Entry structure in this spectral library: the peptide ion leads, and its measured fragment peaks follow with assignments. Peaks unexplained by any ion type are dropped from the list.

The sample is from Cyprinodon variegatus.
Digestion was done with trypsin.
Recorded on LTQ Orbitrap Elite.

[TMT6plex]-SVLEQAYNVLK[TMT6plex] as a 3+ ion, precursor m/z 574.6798
101.071  5.78 = imm. Q
102.055  15.71 = imm. E
136.076  100.00 = imm. Y
230.170  45.65 = tag ion
258.108  5.76 = EQ internal
278.113  12.40 = YN internal
317.202  20.48 = b(1)
376.276  77.34 = y(1)
388.275  10.45 = a(2)
416.271  53.22 = b(2)
489.359  91.46 = y(2)
529.355  88.04 = b(3)
588.427  21.81 = y(3)
630.402  12.10 = a(4)
658.398  90.33 = b(4)
702.469  19.34 = y(4)
758.460  13.46 = a(5)
786.456  63.67 = b(5)
857.490  49.58 = b(6)
Est. probability: 99%

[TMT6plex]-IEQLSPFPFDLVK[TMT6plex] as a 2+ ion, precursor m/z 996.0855
230.170  100.00 = tag ion
315.259  14.40 = a(1)
376.275  35.18 = y(1)
472.296  39.12 = b(2)
475.345  25.15 = y(2)
572.361  16.97 = a(3)
588.427  25.12 = y(3)
600.357  82.51 = b(3)
713.436  32.21 = b(4)
800.468  36.20 = b(5)
Est. probability: 99%

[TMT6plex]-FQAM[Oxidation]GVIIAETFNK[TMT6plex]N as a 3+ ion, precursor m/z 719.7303
120.081  16.97 = imm. F
230.170  100.00 = tag ion
505.295  26.56 = b(2)
576.332  31.18 = b(3)
604.361  35.82 = y(3)
723.366  24.58 = b(4)
780.392  79.79 = b(5)
815.458  32.18 = b(6)-64
852.467  27.76 = y(5)
879.454  50.10 = b(6)
964.489  27.03 = y(6)-17
992.534  26.49 = b(7)
Est. probability: 99%

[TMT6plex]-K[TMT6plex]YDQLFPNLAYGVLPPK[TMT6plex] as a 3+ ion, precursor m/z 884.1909
120.081  3.91 = imm. F
136.076  5.62 = imm. Y
184.108  5.70 = PN-28 internal
212.103  32.40 = PN internal
221.092  3.69 = YG internal
230.170  26.32 = tag ion
285.694  9.09 = y(3)^2
292.130  5.80 = AYG internal
320.161  4.24 = YGV internal
325.187  20.24 = PNL internal
376.276  52.88 = y(1)
396.223  5.95 = PNLA internal
473.328  59.33 = y(2)
559.430  3.65 = a(1)
570.380  99.90 = y(3)
587.429  9.22 = b(1)
675.889  3.66 = b(7)^2
683.465  9.23 = y(4)
865.522  90.67 = b(3)
965.575  20.36 = a(4)
993.576  89.65 = b(4)
1106.660  100.00 = b(5)
1225.728  17.07 = a(6)
1253.729  83.11 = b(6)
1464.823  51.81 = b(8)
1577.910  17.09 = b(9)
Est. probability: 99%

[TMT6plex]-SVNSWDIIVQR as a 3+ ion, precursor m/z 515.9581
101.071  8.86 = imm. Q
158.092  7.24 = y(1)-17
159.092  100.00 = imm. W
175.119  38.27 = y(1)
230.170  40.91 = tag ion
286.151  27.02 = y(2)-17
289.206  6.11 = a(1)
303.177  15.35 = y(2)
317.202  37.57 = b(1)
342.203  9.80 = DII internal
385.219  6.59 = y(3)-17
388.277  15.08 = a(2)
402.246  46.44 = y(3)
416.271  30.33 = b(2)
502.319  18.26 = a(3)
530.313  68.95 = b(3)
589.351  33.89 = a(4)
599.333  10.37 = b(4)-18
617.344  39.85 = b(4)
628.414  35.69 = y(5)
743.441  60.01 = y(6)
918.450  50.55 = b(6)
Est. probability: 99%

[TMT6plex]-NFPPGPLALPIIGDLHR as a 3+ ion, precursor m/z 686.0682
110.071  4.81 = imm. H
120.081  2.71 = imm. F
175.119  10.58 = y(1)
183.149  15.17 = PL-28 internal
211.144  16.05 = PL internal
230.171  3.66 = tag ion
252.135  1.84 = PPG internal
282.182  2.10 = PLA internal
286.141  2.87 = IGD internal
295.151  5.65 = y(2)-17
316.220  1.56 = a(1)
344.213  12.95 = b(1)
408.237  2.33 = y(3)-17
425.262  10.67 = y(3)
462.274  2.75 = PPGPL internal
463.289  5.39 = a(2)
491.282  41.87 = b(2)
496.278  4.05 = PIIGD internal
533.309  1.93 = PPGPLA internal
580.286  2.02 = y(5)-17
588.333  25.22 = b(3)
597.311  10.63 = y(5)
693.371  3.02 = y(6)-17
710.394  13.56 = y(6)
714.415  2.96 = a(5)
742.409  100.00 = b(5)
823.482  7.50 = y(7)
903.507  2.63 = y(8)-17
920.532  33.13 = y(8)
1033.612  2.35 = y(9)
1104.655  2.01 = y(10)
Est. probability: 99%